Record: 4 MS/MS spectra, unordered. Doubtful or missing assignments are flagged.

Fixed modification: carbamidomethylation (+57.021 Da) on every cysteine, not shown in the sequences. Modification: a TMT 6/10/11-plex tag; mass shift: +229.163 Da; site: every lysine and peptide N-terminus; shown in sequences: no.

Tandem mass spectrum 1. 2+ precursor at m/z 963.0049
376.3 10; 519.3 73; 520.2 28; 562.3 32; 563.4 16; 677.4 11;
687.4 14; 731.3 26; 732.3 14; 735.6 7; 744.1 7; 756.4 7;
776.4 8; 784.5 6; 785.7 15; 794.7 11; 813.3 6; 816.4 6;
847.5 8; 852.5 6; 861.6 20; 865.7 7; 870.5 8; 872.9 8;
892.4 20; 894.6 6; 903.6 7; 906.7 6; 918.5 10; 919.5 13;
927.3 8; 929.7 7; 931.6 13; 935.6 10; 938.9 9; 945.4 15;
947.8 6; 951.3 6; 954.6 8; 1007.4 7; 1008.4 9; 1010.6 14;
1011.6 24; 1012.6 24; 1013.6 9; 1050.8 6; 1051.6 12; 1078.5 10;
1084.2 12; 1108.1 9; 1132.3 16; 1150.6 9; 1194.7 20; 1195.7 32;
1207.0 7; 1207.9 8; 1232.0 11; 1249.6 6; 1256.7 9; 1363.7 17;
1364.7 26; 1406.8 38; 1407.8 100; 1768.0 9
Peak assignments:
519.3 b3
1406.8 y10
562.3 y2
520.2 b3 isotope
731.3 b5
1194.7 y8
1363.7 b11
563.4 y2 isotope
732.3 b5 isotope
677.4 y3
918.5 y6
1078.5 b8
376.3 a2
847.5 y5
776.4 y4
1007.4 b7
894.6 b6
ID: SSDPDYLAAVDKW
Confidence in the match: 0.99
Other contenders: nothing close
Explained intensity: 35%; Bond coverage: 8 of 12; Neutral mass: 1923.995 Da

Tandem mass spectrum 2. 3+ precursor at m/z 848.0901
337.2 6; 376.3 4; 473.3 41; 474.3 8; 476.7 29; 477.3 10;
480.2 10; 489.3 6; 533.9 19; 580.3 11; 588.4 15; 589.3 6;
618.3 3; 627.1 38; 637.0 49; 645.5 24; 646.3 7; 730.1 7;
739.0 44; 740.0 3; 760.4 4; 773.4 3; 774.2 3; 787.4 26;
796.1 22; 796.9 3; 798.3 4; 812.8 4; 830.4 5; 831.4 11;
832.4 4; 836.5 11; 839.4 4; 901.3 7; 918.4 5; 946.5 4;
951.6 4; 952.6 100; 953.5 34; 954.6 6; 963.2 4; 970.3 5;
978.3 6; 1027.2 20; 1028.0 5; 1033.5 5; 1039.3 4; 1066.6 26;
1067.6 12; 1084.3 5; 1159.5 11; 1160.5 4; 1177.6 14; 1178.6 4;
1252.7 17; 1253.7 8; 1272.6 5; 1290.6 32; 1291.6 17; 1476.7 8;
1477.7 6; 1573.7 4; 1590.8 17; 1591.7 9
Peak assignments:
952.6 y7
637.0 b11-H2O++
739.0 b12++
473.3 y2
627.1 y9++
953.5 y7 isotope
1290.6 b11
476.7 y7++
1066.6 y8
645.5 b4
796.1 b13++
533.9 y8++
1590.8 b13
1252.7 y9
1291.6 b11 isotope
588.4 y3
1177.6 b10
1067.6 y8 isotope
580.3 b10-H2O++
1159.5 b10-H2O
831.4 b6
1591.7 b13 isotope
1253.7 y9 isotope
474.3 y2 isotope
1476.7 b12
646.3 b4 isotope
730.1 b12-H2O++
489.3 b2
1477.7 b12 isotope
1033.5 b8
1272.6 b11-H2O
918.4 b7
1178.6 b10 isotope
1160.5 b10-H2O isotope
832.4 b6 isotope
376.3 y1
ID: CVGVGESDGSIWNPD[Dehydrated]GIDPK
Confidence in the match: 0.80
Other contenders: other 0.20
Neutral mass: 2541.248 Da

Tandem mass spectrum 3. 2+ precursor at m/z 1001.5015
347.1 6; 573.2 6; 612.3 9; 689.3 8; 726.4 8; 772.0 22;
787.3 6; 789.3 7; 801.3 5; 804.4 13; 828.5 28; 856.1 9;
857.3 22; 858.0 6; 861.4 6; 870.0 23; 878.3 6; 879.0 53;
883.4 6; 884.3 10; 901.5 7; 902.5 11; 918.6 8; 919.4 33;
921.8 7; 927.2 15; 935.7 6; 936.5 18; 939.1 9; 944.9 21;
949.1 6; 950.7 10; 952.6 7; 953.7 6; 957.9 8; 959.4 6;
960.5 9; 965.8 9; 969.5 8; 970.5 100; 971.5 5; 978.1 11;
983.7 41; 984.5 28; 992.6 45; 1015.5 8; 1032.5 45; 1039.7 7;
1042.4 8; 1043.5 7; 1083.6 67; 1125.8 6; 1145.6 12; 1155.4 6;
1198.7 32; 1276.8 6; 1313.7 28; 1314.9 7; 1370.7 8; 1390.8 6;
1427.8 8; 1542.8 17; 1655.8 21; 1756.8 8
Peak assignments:
970.5 b7
1083.6 b8
1032.5 y10
992.6 parent-H2O++
919.4 y9
1198.7 b9
1313.7 b10
857.3 b6
1655.8 b14
1542.8 b13
804.4 y8
1145.6 y11
902.5 y9-NH3
612.3 b4
1756.8 b15
1427.8 b12
1370.7 b11
726.4 b5
1015.5 y10-NH3
689.3 y7
1314.9 b10 isotope
952.6 b7-H2O
901.5 y9-H2O
347.1 y3
787.3 y8-NH3
971.5 b7 isotope
ID: DGPLNMILDDGGDLTNL
Confidence in the match: 0.99
Other contenders: nothing close
Explained intensity: 54%; Bond coverage: 12 of 16; Neutral mass: 2000.988 Da

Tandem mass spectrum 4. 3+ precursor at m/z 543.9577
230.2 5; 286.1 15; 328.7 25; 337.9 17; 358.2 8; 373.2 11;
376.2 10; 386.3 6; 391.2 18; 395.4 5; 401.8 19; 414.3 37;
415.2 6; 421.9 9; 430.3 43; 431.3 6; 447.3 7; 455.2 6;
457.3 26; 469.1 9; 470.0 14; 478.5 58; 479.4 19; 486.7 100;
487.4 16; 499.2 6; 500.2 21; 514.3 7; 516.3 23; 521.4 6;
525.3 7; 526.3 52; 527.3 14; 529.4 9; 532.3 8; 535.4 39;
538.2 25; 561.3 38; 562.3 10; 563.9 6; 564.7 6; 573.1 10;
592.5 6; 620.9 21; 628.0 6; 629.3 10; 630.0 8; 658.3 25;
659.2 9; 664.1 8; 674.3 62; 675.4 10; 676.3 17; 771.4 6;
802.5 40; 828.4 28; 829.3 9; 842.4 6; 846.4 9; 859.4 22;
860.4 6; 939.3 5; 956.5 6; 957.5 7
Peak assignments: none made
ID: unassigned
Neutral mass: 1628.851 Da

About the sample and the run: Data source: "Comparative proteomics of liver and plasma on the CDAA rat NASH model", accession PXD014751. This one is from Rattus norvegicus. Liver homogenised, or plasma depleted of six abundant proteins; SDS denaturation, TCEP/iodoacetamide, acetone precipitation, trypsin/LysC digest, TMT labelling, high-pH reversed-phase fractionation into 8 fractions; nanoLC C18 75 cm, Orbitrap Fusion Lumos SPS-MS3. The sample: strain: Han Wistar (RjHan:WI); time: 12 weeks on diet; diet: CDAA and CSAA animals mixed in one TMT plex. Proteins were digested with trypsin. Instrument = Orbitrap Fusion Lumos; fragmentation = CID. Fragments were measured at unit resolution, so match them within 0.5 m/z.